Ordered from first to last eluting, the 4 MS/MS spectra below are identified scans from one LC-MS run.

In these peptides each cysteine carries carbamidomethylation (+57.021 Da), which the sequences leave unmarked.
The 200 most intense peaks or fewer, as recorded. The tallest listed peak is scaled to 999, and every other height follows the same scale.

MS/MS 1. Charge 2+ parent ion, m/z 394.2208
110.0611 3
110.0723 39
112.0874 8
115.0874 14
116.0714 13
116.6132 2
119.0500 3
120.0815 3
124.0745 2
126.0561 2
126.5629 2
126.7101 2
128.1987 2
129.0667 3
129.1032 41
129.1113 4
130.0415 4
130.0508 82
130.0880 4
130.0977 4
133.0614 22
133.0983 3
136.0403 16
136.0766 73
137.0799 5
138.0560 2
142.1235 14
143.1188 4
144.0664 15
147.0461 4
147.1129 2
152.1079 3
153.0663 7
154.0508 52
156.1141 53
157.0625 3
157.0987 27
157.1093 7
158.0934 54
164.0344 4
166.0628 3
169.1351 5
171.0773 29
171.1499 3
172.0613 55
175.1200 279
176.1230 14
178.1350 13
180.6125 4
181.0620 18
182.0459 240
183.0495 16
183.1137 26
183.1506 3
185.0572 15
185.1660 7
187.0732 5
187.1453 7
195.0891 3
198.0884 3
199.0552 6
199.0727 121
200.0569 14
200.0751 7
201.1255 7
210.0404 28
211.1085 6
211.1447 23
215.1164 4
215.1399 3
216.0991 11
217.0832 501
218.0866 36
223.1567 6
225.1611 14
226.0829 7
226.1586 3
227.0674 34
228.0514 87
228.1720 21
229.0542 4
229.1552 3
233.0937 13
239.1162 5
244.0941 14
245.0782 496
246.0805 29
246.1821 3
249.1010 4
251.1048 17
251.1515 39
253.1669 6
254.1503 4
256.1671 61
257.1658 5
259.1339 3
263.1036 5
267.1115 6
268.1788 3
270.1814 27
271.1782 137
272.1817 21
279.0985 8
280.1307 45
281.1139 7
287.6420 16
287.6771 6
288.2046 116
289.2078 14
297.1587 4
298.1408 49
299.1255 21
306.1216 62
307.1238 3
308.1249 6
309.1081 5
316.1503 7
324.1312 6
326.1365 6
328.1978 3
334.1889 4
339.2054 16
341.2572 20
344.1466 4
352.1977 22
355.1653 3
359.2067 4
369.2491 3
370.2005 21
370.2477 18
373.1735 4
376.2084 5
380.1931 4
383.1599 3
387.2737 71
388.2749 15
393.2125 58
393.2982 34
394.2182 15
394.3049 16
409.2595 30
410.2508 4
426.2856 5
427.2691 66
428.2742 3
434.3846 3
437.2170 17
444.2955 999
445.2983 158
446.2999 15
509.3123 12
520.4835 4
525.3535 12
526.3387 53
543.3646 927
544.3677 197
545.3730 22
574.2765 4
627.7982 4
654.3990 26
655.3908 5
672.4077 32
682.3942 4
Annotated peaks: 175.12 y1 +R, 288.20 y2 +L, 387.27 y3 +V, 444.30 y4 +G, 543.36 y5 +V, 672.41 y6 +E, 245.08 b2 +N[Deamidated]E, 344.15 b3 +V, 157.11 y1-H2O, 158.09 y1-NH3, 271.18 y2-NH3, 370.25 y3-NH3, 426.29 y4-H2O, 427.27 y4-NH3, 526.34 y5-NH3, 654.40 y6-H2O, 328.20 y6-NH3²⁺, 227.07 b2-H2O, 228.05 b2-NH3, 326.14 b3-H2O, 383.16 b4-H2O, 217.08 a2, 316.15 a3, 394.22 precursor²⁺, 129.10 int. VG-CO, 157.10 int. VG, 256.17 int. VGV, 270.18 int. GVL, 369.25 int. VGVL, 112.09 imm R-NH3, 176.12 y1 M+1, 218.09 a2 M+1, 229.05 b2-NH3 M+1, 246.08 b2 M+1, 272.18 y2-NH3 M+1, 289.21 y2 M+1, 388.27 y3 M+1, 428.27 y4-NH3 M+1, 445.30 y4 M+1, 446.30 y4 M+2, 544.37 y5 M+1, 545.37 y5 M+2
Candidate: N[Deamidated]EVGVLR
Confidence: 99%
Chemical formula: C33H58N10O12
Calculated mass: 786.4236 Da
Residues whose order the peaks leave open: none

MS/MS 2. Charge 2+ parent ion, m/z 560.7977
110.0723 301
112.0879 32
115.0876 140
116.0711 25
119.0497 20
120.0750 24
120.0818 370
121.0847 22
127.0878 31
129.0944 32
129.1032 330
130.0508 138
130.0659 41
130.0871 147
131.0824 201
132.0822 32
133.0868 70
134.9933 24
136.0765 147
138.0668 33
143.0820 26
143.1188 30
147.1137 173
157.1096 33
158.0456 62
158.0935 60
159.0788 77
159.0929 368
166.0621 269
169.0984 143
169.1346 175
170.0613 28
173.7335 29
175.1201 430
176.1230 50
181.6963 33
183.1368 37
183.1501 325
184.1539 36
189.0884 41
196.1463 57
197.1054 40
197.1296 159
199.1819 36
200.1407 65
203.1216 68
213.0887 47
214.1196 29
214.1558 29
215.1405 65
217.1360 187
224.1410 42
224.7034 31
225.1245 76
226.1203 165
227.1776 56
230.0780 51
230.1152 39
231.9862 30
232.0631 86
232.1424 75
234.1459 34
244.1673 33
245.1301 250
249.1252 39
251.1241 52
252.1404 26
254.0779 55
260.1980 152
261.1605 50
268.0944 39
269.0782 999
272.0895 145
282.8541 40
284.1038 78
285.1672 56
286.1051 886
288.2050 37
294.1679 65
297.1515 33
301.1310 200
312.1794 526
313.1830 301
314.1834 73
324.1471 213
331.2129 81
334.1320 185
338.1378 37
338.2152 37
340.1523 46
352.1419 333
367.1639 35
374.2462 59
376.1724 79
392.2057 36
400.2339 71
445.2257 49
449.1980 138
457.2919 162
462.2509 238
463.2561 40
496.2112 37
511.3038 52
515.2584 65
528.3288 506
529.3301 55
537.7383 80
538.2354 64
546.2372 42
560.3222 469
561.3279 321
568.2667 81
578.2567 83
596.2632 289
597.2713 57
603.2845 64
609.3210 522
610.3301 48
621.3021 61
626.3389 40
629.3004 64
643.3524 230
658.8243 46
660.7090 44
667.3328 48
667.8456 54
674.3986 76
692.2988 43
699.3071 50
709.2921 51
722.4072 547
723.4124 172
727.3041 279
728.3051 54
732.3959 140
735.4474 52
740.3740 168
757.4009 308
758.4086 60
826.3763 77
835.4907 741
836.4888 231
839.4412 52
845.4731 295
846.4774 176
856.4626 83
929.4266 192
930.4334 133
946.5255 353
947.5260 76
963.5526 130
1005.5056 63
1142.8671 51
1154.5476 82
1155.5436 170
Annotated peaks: 175.12 y1 +R, 232.14 y2 +G, 331.21 y3 +V, 462.25 y4 +M, 609.32 y5 +F, 722.41 y6 +I, 835.49 y7 +I, 963.55 y8 +Q, 158.05 b1 +[Acetyl]-D, 286.11 b2 +Q, 157.11 y1-H2O, 158.09 y1-NH3, 445.23 y4-NH3, 946.53 y8-NH3, 268.09 b2-H2O, 269.08 b2-NH3, 130.05 a1, 374.25 int. IIF, 392.21 int. IFM, 112.09 imm R-NH3, 120.08 imm F, 121.08 imm F M+1, 176.12 y1 M+1, 463.26 y4 M+1, 610.33 y5 M+1, 723.41 y6 M+1, 836.49 y7 M+1, 947.53 y8-NH3 M+1
Candidate: [Acetyl]-DQIIFMVGR
Confidence: 99%
Chemical formula: C50H81N13O14S
Calculated mass: 1119.5747 Da
Residues whose order the peaks leave open: none

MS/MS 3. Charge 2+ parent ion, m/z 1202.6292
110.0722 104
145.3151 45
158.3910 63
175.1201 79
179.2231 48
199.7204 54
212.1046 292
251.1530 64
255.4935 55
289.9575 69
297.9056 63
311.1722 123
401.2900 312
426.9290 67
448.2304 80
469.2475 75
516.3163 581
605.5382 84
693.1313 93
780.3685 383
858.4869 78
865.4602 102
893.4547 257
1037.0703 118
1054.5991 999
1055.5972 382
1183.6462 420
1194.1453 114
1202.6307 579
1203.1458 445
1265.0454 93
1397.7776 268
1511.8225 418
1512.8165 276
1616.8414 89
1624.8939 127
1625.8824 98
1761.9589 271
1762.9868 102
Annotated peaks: 175.12 y1 +R, 401.29 y3 +LI, 516.32 y4 +D, 1054.60 y9, 1183.65 y10 +E, 1397.78 y12 +TI, 1511.82 y13 +N, 1624.89 y14 +I, 1761.96 y15 +H, 780.37 b8, 893.45 b9 +I, 865.46 a9, 1202.63 precursor²⁺, 212.10 int. PN, 251.15 int. HI, 311.17 int. PNV, 448.23 int. PNVH, 110.07 imm H, 1055.60 y9 M+1, 1512.82 y13 M+1
Candidate: SSSAPNVHINTIEPVNIDDLIR
Confidence: 90%
Chemical formula: C103H170N30O36
Calculated mass: 2403.2394 Da
Residues whose order the peaks leave open: S1-V7, T11-I12, P14-D18

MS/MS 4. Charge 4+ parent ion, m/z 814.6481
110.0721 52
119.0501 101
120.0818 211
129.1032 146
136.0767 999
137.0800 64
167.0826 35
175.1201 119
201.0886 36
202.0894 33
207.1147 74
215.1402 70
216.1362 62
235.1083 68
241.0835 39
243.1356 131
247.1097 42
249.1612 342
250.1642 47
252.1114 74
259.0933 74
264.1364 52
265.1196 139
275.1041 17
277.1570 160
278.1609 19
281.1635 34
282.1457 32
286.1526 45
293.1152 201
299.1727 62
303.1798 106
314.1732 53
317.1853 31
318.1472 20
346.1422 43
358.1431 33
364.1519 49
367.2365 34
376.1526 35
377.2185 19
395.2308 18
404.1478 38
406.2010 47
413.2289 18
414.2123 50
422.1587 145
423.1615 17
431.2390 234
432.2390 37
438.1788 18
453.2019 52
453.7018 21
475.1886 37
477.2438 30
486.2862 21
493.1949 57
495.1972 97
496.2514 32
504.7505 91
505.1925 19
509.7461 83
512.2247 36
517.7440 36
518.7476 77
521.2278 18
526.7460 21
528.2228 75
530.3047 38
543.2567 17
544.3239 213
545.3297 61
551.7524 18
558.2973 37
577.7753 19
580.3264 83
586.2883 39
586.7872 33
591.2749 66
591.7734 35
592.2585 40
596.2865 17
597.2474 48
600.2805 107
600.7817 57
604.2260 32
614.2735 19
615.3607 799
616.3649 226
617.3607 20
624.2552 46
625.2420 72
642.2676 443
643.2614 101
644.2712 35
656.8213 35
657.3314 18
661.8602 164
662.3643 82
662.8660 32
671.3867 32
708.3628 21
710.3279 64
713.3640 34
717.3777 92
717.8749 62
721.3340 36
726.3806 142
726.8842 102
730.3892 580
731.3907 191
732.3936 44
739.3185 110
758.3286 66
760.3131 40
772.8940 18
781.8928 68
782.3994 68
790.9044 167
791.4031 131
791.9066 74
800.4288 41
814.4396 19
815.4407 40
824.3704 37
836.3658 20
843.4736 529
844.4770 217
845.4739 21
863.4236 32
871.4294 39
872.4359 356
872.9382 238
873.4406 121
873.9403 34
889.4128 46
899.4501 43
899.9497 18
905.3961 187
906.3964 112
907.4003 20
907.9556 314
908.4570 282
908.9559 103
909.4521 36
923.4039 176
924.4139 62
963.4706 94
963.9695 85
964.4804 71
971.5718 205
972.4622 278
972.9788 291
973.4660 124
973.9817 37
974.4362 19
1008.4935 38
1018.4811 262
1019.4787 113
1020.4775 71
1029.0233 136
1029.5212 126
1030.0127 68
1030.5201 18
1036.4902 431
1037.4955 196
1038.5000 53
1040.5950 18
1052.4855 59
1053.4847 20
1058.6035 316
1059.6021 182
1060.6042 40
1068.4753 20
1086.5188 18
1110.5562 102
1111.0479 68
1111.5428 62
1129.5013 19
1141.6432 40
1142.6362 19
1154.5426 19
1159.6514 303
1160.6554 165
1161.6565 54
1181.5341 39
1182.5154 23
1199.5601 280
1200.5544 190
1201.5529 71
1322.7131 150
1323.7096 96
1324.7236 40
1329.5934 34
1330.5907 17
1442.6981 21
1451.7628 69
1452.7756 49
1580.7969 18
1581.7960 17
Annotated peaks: 175.12 y1 +R, 303.18 y2 +Q, 431.24 y3 +Q, 544.32 y4 +L, 615.36 y5 +A, 730.39 y6 +D, 843.47 y7 +L, 971.57 y8 +K, 486.29 y8²⁺, 1058.60 y9 +S, 1159.65 y10 +T, 580.33 y10²⁺, 1322.71 y11 +Y, 661.86 y11²⁺, 1451.76 y12 +E, 726.38 y12²⁺, 1580.80 y13 +E, 790.90 y13²⁺, 872.44 y14²⁺ +Y, 907.96 y15²⁺ +A, 1029.02 y17²⁺ +LE, 1110.56 y18²⁺ +Y, 528.22 b5, 642.27 b6 +N, 739.32 b7 +P, 836.37 b8 +P, 923.40 b9 +S, 1036.49 b10 +I, 518.75 b10²⁺, 1199.56 b11 +Y, 600.28 b11²⁺, 656.82 b12²⁺ +L, 286.15 y2-NH3, 413.23 y3-H2O, 414.21 y3-NH3, 713.36 y6-NH3, 1040.60 y9-H2O, 1141.64 y10-H2O, 717.38 y12-H2O²⁺, 781.89 y13-H2O²⁺, 863.42 y14-H2O²⁺, 899.45 y15-NH3²⁺, 963.47 y16-H2O²⁺, 624.26 b6-H2O, 625.24 b6-NH3, 905.40 b9-H2O, 453.20 b9-H2O²⁺, 1018.48 b10-H2O, 509.75 b10-H2O²⁺, 1181.53 b11-H2O, 591.27 b11-H2O²⁺, 614.27 a6, 1008.49 a10, 201.09 int. EA, 207.11 int. AY-CO, 215.14 int. LE-CO, 216.14 int. SK, 235.11 int. AY, 241.08 int. EE-H2O, 243.14 int. LE, 247.11 int. YT-H2O, 249.16 int. IY-CO, 252.11 int. HN, 259.09 int. EE, 264.14 int. PPS-H2O, 265.12 int. YT, 275.10 int. YE-H2O, 277.16 int. IY, 282.15 int. PPS, 293.12 int. YE, 299.17 int. TSK-H2O, 314.17 int. LEA, 317.19 int. TSK, 346.14 int. EAY-H2O, 364.15 int. EAY, 395.23 int. PPSI, 404.15 int. YEE-H2O, 406.20 int. YLE, 422.16 int. YEE, 438.18 int. GEHN, 493.19 int. EAYE, 558.30 int. PPSIY, 110.07 imm H, 120.08 imm F, 136.08 imm Y, 137.08 imm Y M+1, 250.16 int. IY-CO M+1, 278.16 int. IY M+1, 423.16 int. YEE M+1, 432.24 y3 M+1, 453.70 b9-H2O²⁺ M+1, 545.33 y4 M+1, 591.77 b11-H2O²⁺ M+1, 600.78 b11²⁺ M+1, 616.36 y5 M+1, 662.36 y11²⁺ M+1, 662.87 y11²⁺ M+2, 717.87 y12-H2O²⁺ M+1, 726.88 y12²⁺ M+1, 731.39 y6 M+1, 732.39 y6 M+2, 782.40 y13-H2O²⁺ M+1, 791.40 y13²⁺ M+1, 791.91 y13²⁺ M+2, 844.48 y7 M+1, 845.47 y7 M+2, 872.94 y14²⁺ M+1, 873.44 y14²⁺ M+2, 873.94 y14²⁺ M+3, 899.95 y15-NH3²⁺ M+1, 906.40 b9-H2O M+1, 907.40 b9-H2O M+2, 908.46 y15²⁺ M+1, 908.96 y15²⁺ M+2, 909.45 y15²⁺ M+3, 924.41 b9 M+1, 963.97 y16-H2O²⁺ M+1, 1019.48 b10-H2O M+1, 1020.48 b10-H2O M+2, 1029.52 y17²⁺ M+1, 1037.50 b10 M+1, 1038.50 b10 M+2, 1059.60 y9 M+1, 1060.60 y9 M+2, 1160.66 y10 M+1, 1161.66 y10 M+2, 1200.55 b11 M+1, 1201.55 b11 M+2, 1323.71 y11 M+1, 1324.72 y11 M+2, 1452.78 y12 M+1, 1581.80 y13 M+1
Candidate: FGGEHNPPSIYLEAYEEYTSKLDALQQR
Confidence: 99%
Chemical formula: C146H215N37O48
Calculated mass: 3254.5520 Da
Residues whose order the peaks leave open: F1-H5

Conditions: This one is from Homo sapiens. Protein digestion was performed with trypsin. The fragmentation method was HCD.